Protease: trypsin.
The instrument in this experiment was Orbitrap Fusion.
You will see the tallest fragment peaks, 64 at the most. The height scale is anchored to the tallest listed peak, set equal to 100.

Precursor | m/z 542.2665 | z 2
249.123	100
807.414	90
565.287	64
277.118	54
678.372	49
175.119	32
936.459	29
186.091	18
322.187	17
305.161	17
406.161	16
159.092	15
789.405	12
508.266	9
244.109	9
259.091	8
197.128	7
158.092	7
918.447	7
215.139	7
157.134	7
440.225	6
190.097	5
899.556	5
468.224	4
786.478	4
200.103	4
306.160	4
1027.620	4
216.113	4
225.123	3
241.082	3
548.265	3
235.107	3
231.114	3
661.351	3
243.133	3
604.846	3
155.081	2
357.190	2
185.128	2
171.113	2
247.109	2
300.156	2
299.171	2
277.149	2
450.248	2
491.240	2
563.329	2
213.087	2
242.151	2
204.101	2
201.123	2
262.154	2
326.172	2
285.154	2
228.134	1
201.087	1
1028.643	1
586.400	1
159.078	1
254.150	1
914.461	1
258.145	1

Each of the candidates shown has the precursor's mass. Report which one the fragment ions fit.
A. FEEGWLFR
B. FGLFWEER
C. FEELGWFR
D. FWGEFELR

C
Counting the matched b and y ions gives 7 for A, 3 for B, 9 for C and 2 for D.

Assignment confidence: confident
Ions assigned: a2 = 249.123, y6 = 807.414, y4 = 565.287, b2 = 277.118, y5 = 678.372, y1 = 175.119, y7 = 936.459, y2 = 322.187, y2-17 = 305.161, b3 = 406.161, immonium W = 159.092, y6-18 = 789.405, y3 = 508.266, int. GW = 244.109, int. EE = 259.091, y1-17 = 158.092, y7-18 = 918.447, int. EL-28 = 215.139, int. GW-28 = 216.113, int. EL-18 = 225.123, int. EE-18 = 241.082, y4-17 = 548.265, y5-17 = 661.351, int. EL = 243.133, int. LGW = 357.190, int. LG = 171.113, int. ELG = 300.156, y3-17 = 491.240